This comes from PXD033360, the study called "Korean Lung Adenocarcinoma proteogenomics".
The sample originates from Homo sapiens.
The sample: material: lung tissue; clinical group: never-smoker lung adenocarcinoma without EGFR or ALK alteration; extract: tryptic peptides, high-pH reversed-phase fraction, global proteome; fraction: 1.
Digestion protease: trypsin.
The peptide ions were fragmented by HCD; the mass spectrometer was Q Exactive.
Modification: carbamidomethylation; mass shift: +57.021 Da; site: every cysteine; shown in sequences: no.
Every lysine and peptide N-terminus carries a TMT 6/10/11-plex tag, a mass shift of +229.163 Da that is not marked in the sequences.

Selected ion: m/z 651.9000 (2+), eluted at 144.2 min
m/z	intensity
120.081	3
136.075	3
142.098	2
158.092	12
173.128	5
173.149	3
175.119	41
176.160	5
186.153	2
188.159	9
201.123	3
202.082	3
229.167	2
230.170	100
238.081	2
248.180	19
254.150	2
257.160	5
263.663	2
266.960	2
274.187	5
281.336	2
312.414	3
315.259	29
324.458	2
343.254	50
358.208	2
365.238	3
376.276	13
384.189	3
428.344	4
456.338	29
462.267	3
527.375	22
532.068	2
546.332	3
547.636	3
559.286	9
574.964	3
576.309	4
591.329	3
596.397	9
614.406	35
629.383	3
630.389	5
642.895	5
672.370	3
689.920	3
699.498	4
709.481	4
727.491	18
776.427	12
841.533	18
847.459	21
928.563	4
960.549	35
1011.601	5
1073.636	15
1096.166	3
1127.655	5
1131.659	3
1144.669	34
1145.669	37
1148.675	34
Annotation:
y1 +R 175.119
y2 +V 274.187
y4 +ST 462.267
y5 +N 576.309
y7 +SI 776.427
y8 +A 847.459
y9 +L 960.549
b1 +L 343.254
b2 +L 456.338
b3 +A 527.375
b4 +S 614.406
b5 +I 727.491
b6 +N 841.533
b7 +S 928.563
y1-NH3 158.092
y2-NH3 257.160
y3-NH3 358.208
y5-NH3 559.286
y6-NH3 672.370
b4-H2O 596.397
b5-H2O 709.481
b8-H2O 1011.601
a1 315.259
a2 428.344
a5 699.498
precursor-H2O²⁺ 642.895
int SI-CO 173.128
int SI 201.123
int NS 202.082
tag ion 230.170
Proposed sequence: LLASINSTVR (very strong)
Modifications: only the fixed ones
Elemental formula: C54[13C]4H104N15[15N]O17
Calculated monoisotopic mass: 1301.7870 Da
Explained intensity: 68%
Bonds covered: 9 of 9
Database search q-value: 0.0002
From protein: DNA damage-binding protein 1 (DDB1, Q16531)
Protein's organism: Homo sapiens
Observed mass: 1301.785 Da
Order taken from the database: none